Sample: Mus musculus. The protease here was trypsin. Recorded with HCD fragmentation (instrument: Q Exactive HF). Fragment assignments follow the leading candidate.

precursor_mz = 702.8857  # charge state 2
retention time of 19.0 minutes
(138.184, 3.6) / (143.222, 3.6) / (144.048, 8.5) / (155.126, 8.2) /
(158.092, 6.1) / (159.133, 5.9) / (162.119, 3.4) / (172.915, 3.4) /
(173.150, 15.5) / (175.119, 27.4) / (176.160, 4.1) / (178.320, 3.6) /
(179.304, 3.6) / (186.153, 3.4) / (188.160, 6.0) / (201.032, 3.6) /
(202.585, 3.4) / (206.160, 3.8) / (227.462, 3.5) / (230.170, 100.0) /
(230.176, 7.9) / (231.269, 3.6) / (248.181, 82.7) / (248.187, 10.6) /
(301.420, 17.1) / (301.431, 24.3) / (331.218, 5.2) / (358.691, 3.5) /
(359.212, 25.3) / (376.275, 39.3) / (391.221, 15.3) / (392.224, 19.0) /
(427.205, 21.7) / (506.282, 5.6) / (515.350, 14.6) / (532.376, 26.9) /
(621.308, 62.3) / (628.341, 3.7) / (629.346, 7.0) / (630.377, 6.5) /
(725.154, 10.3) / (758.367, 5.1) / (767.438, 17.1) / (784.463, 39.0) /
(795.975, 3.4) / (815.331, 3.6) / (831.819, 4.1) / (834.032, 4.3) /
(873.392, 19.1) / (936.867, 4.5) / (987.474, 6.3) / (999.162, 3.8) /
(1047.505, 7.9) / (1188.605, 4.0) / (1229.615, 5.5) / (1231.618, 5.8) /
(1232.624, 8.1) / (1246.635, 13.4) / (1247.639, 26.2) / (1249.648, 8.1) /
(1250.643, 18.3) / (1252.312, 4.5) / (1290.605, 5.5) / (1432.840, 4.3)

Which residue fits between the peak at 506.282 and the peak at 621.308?
For a gap of 115.026, the match is aspartate (D), with residue mass 115.027.

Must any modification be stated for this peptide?
Yes. The peptide carries the following: a TMT 6/10/11-plex tag on the N-terminus and a TMT 6/10/11-plex tag on K7.

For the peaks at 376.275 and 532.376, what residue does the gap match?
With a residue mass of 156.101, arginine (R) matches the gap of 156.101.

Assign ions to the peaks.
376.275 y1 +K(tmt)
532.376 y2 +R
784.463 y4 +HD
359.212 b1 +(tmt)-E
506.282 b2 +F
621.308 b3 +D
758.367 b4 +H
873.392 b5 +D
515.350 y2-NH3
630.377 y3-NH3
767.438 y4-NH3
331.218 a1
230.170 intact tag

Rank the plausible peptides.
(tmt)-EFDHDRK(tmt) - 0.98

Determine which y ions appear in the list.
y1, y2 and y4.

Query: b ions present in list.
b1, b2, b3, b4 and b5.

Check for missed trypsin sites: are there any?
1, namely after R6.